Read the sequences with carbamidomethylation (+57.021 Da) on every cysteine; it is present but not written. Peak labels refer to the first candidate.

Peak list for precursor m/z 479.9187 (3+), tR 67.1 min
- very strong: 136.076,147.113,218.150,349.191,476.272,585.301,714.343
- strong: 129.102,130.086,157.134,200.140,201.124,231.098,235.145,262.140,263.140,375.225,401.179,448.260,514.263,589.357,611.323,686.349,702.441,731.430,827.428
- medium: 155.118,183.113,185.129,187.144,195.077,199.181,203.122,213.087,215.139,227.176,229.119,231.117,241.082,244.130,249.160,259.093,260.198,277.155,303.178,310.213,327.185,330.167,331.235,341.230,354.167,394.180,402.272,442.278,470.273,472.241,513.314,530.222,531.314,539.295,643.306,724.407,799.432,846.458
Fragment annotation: 714.343 b6; 585.301 b5; 136.076 imm(Y); 147.113 y1; 218.150 y2; 349.191 y3; 129.102 y1-H2O; 448.260 y4; 611.323 y5; 263.140 internal-YV; 235.145 internal-YV-CO; 130.086 y1-NH3; 157.134 a2; 201.124 y2-NH3; 686.349 a6; 401.179 internal-RED; 827.428 b7; 514.263 internal-LRED; 200.140 y2-H2O; 799.432 a7; 341.230 b3; 277.155 internal-LY; 470.273 b4; 249.160 internal-LY-CO; 203.122 internal-VM-CO; 231.117 internal-VM; 442.278 a4; 394.180 internal-YVM; 724.407 y6; 185.129 b2; 530.222 internal-REDE
Possible sequences:
  ALREDELYVMAK 0.99
PTMs: none
Calculated monoisotopic mass: 1436.7334 Da
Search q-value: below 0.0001
Source protein: Pyridoxal 5'-phosphate synthase subunit PdxS (pdxS, Q8RDP7)
Protein positions: 164-175
Observed mass: 1436.734 Da
Another precursor seems to contribute: LDSLEAAIK/2 at m/z 480.27, with 229.119 b2; 260.198 y2; 331.235 y3; 402.272 y4; 531.314 y5; 731.430 y7; 846.458 y8

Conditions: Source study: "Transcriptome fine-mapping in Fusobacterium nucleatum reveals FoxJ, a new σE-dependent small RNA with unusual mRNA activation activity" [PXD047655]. Sample: Fusobacterium nucleatum subsp. nucleatum ATCC 23726. Conditions of this sample: strain: ATCC 23726; material: cells; genome: NZ_CP028109.1. The protein sample was treated with trypsin for digestion. The spectra come from Orbitrap Fusion, and fragmentation was by HCD.